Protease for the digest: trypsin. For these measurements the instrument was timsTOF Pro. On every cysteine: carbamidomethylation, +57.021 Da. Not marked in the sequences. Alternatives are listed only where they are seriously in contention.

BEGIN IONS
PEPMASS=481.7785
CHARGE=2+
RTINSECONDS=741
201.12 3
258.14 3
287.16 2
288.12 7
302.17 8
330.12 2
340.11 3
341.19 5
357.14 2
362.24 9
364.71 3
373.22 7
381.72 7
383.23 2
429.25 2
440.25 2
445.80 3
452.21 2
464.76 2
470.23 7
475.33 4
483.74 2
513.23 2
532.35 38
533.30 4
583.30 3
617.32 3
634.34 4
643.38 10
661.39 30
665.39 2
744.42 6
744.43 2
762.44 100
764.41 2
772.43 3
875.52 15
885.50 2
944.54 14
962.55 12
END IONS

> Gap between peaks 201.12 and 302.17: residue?
A difference of 101.05 is observed; it matches threonine (T), residue mass 101.05.

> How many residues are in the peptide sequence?
The peptide is 9 residues long.

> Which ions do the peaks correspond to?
{"201.12": "b(2)", "288.12": "int. TEG", "302.17": "b(3)", "362.24": "y(3)", "429.25": "y(8)-H2O(2+)", "470.23": "b(5)-H2O", "475.33": "y(4)", "532.35": "y(5)", "583.30": "b(6)-H2O", "643.38": "y(6)-H2O", "661.39": "y(6)", "744.42": "y(7)-H2O", "762.44": "y(7)", "875.52": "y(8)", "962.55": "precursor"}

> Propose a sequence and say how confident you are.
SLTEGLSKK (0.99)

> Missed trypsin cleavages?
Missed cleavage count: 1; located after K8.

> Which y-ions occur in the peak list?
y3, y4, y5, y6, y7 and y8.

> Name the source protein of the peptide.
Large ribosomal subunit protein uL2 (rplB, Q57CR1), residues 32 to 40.

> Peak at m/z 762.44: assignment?
What appears at m/z 762.44 is y(7), namely the last 7 residues (TEGLSKK), charge 1+.